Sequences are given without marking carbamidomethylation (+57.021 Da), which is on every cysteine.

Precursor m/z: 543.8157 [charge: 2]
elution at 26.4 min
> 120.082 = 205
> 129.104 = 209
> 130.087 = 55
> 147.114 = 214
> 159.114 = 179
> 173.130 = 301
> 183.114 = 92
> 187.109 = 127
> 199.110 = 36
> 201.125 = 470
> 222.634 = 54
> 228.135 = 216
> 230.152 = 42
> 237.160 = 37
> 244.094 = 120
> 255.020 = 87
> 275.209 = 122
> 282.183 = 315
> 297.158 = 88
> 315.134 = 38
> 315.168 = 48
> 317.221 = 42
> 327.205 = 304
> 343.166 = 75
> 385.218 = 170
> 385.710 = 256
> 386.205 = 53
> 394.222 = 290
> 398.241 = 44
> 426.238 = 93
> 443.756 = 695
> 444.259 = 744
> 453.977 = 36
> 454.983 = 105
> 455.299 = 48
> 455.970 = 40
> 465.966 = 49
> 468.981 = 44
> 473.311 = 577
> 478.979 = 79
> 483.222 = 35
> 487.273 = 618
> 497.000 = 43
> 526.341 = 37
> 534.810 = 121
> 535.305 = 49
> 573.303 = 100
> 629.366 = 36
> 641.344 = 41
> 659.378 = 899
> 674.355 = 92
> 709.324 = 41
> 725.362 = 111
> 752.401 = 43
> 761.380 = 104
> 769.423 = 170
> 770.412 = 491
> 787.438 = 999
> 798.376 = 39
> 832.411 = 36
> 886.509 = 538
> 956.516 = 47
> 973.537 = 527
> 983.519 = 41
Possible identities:
  LSVQDAPTKK	99%
Formula: C47H83N13O16; Theoretical neutral mass: 1085.6081 Da; Precursor mass error: +8.1 ppm; Backbone bonds with an ion: 7 of 9; Source protein: Microprocessor complex subunit DGCR8 (DGCR8, Q8WYQ5); Organism: Homo sapiens; Neutral mass: 1085.617 Da
Interpreted peaks: 129.104: y(1)-H2O, 130.087: y(1)-NH3, 147.114: y(1), 159.114: internal-SV-CO, 173.130: a(2), 183.114: b(2)-H2O, 187.109: internal-SV, 199.110: internal-PT, 201.125: b(2), 228.135: internal-VQ, 230.152: internal-TK, 244.094: internal-QD, 275.209: y(2), 282.183: b(3)-H2O, 297.158: internal-SVQ-H2O, 315.134: internal-QDA, 315.168: internal-SVQ, 327.205: internal-PTK, 343.166: internal-VQD, 385.218: y(7)-H2O++, 385.710: y(7)-NH3++, 394.222: y(7)++, 398.241: internal-APTK, 443.756: y(8)++, 444.259: y(8)++ iso1, 455.299: y(4)-H2O, 473.311: y(4), 487.273: y(9)++, 526.341: y(5)-H2O, 534.810: prec-H2O++, 535.305: prec-NH3++, 659.378: y(6), 769.423: y(7)-H2O, 770.412: y(7)-NH3, 787.438: y(7), 886.509: y(8), 956.516: y(9)-NH3, 973.537: y(9)

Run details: Organism: Homo sapiens. The data were collected using HCD fragmentation.